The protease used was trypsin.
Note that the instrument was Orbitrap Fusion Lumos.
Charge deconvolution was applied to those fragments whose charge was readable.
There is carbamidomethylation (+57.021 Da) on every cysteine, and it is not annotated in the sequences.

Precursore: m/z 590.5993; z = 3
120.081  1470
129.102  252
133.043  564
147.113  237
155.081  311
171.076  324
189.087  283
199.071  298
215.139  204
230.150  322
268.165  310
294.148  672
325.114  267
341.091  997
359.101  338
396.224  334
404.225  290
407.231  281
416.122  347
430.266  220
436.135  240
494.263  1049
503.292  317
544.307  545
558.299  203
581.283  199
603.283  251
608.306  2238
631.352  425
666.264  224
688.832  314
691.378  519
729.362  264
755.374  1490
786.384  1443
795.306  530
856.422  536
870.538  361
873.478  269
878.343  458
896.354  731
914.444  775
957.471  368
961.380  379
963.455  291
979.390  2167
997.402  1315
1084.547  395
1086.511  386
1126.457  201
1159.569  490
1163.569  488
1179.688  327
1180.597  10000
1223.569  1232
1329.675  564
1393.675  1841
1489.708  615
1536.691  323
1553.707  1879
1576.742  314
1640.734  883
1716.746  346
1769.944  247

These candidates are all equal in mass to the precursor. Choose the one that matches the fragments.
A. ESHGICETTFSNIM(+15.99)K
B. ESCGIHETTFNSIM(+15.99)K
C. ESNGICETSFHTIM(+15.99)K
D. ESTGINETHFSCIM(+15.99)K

Answer: B
Matched b and y fragment ions: 10 for A, 13 for B, 5 for C and 5 for D.

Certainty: almost certain
Assignments:
120.081  F immonium
129.102  y1-H2O+
133.043  C(cam) immonium
147.113  y1+
189.087  a2+
199.071  b2-H2O+
230.150  y2-CH4SO+
294.148  y2+
359.101  b3-H2O+
407.231  y3+
416.122  b4-H2O+
430.266  y4-CH4SO+
494.263  y4+
544.307  y5-CH4SO+
603.283  y10-H2O++
608.306  y5+
666.264  b6-H2O+
688.832  y12-NH3++
691.378  y6-CH4SO+
755.374  y6+
795.306  b7-H2O+
856.422  y7+
896.354  b8-H2O+
957.471  y8+
997.402  b9-H2O+
1086.511  y9+
1159.569  y10-CH4SO+
1223.569  y10+
1329.675  y12-CH4SO+
1393.675  y12+
1489.708  y13-CH4SO+
1536.691  y13-NH3+
1553.707  y13+
1576.742  y14-CH4SO+
1640.734  y14+